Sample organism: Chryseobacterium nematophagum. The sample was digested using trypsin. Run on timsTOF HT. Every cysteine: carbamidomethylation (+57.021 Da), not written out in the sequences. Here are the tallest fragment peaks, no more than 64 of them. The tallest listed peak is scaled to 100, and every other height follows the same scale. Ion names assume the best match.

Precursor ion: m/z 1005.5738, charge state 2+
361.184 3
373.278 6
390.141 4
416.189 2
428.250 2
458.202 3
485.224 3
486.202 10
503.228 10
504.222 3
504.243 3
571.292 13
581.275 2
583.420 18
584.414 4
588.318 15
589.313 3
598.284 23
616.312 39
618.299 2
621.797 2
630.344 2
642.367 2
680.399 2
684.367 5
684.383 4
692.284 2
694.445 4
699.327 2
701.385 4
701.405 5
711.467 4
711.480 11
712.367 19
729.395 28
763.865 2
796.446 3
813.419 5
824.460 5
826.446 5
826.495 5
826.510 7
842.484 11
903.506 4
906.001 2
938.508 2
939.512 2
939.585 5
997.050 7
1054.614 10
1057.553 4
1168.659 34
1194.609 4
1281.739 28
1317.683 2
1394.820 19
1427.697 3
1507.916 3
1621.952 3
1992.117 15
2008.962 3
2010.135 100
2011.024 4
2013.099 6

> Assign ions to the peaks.
373.278 y3; 583.420 y5; 711.480 y6; 826.510 y7; 939.585 y8; 1054.614 y9; 1168.659 y10; 1281.739 y11; 1394.820 y12; 1507.916 y13; 1621.952 y14; 503.228 b5; 616.312 b6; 729.395 b7; 842.484 b8; 1427.697 b13; 694.445 y6-NH3; 485.224 b5-H2O; 486.202 b5-NH3; 712.367 b7-NH3; 824.460 b8-H2O; 938.508 b9-H2O; 588.318 a6; 701.405 a7; 997.050 parent-NH3^2; 2010.135 parent; 390.141 int. SGMN; 939.512 b9-H2O M+1

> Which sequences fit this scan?
1) LSGMNIIINDLDQPLIIK | 99%

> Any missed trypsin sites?
Zero.

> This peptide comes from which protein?
starch synthase (D1631_15570, A0A3M7LAJ4), residues 63 to 80.